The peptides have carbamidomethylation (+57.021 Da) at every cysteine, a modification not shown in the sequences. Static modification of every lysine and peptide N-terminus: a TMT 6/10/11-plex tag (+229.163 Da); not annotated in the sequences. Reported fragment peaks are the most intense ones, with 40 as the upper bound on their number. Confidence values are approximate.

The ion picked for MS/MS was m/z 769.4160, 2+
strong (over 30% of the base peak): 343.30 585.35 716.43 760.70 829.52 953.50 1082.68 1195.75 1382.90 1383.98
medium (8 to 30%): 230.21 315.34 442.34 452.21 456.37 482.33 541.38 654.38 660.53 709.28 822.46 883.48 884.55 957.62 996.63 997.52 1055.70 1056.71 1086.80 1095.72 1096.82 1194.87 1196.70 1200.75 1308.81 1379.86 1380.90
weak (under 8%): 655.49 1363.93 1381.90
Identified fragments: 452.21 = y3 +NYR; 709.28 = y5 +QE; 822.46 = y6 +I; 953.50 = y7 +M; 1082.68 = y8 +E; 1195.75 = y9 +L; 343.30 = b1 +I; 456.37 = b2 +L; 585.35 = b3 +E; 716.43 = b4 +M; 829.52 = b5 +I; 957.62 = b6 +Q; 1200.75 = b8 +EN; 1363.93 = b9 +Y; 315.34 = a1; 760.70 = parent-H2O^2+; 1196.70 = y9 isotope
Best candidate: ILEMIQENYR - very high, 99%
Modifications: only the fixed ones | Formula: C65[13C]4H113N16[15N]O20S | Monoisotopic mass: 1536.8173 Da | Precursor mass error: +0.1 ppm | Matched intensity: 56% | Bond coverage: 9 of 9 | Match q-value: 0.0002 | Neutral mass: 1536.817 Da

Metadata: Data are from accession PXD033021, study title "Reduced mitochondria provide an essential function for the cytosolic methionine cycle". The sample was taken from Paratrimastix pyriformis. Conditions of this sample: material: cells; tmt channels: differential centrifugation subcellular fractions (LOPIT). Protein digestion was performed with trypsin. Run on Orbitrap Fusion, fragmented with CID. Expect fragment mass errors of up to 0.5 m/z.